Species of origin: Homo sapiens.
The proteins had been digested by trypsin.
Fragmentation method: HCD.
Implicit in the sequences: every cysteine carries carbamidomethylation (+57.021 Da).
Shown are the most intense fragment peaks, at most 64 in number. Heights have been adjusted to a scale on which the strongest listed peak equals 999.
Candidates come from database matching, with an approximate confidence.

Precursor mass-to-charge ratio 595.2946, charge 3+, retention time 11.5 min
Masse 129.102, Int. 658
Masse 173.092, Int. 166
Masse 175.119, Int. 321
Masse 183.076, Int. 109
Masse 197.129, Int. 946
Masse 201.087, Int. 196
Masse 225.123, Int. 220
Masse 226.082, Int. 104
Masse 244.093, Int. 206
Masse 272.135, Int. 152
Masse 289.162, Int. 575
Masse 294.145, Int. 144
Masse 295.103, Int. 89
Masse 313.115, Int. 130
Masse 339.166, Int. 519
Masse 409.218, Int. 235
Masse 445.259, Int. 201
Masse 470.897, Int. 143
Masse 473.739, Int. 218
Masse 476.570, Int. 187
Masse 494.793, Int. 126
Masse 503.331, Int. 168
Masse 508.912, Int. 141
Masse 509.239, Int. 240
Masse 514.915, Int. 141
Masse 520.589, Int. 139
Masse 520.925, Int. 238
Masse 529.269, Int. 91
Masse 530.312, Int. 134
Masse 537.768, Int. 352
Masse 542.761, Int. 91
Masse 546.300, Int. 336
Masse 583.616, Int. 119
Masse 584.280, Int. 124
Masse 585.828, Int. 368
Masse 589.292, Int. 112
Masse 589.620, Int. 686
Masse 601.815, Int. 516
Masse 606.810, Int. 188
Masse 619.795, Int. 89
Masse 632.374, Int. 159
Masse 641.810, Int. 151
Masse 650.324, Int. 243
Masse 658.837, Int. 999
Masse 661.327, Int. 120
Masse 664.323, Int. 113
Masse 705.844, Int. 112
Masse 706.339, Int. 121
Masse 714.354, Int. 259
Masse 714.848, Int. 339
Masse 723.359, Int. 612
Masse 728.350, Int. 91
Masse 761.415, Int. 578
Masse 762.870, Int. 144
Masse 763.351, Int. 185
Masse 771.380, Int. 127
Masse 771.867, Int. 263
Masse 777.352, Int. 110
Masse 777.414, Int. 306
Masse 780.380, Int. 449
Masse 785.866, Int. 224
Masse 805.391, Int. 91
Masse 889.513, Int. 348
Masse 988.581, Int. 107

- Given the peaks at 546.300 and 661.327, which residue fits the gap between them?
  A gap of 115.027 fits aspartate (D), residue mass 115.027.

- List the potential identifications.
  - (-17.03)-QLNENKQERDKENR [99%]

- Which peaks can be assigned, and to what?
  y1	175.119
y2	289.162
y4	546.300
y5	661.327
y6²⁺	409.218
y7²⁺	473.739
y8²⁺	537.768
y9²⁺	601.815
y10²⁺	658.837
y11²⁺	723.359
y12²⁺	780.380
y12³⁺	520.589
b2	225.123
b3	339.166
b10²⁺	619.795
y2-NH3	272.135
y4-NH3	529.269
y10-NH3²⁺	650.324
y11-H2O²⁺	714.354
y11-NH3²⁺	714.848
y12-H2O²⁺	771.380
y12-NH3²⁺	771.867
a2	197.129
precursor-H2O³⁺	589.292
precursor-NH3³⁺	589.620
NE-H2O internal	226.082
NE internal	244.093
y12³⁺ 13C	520.925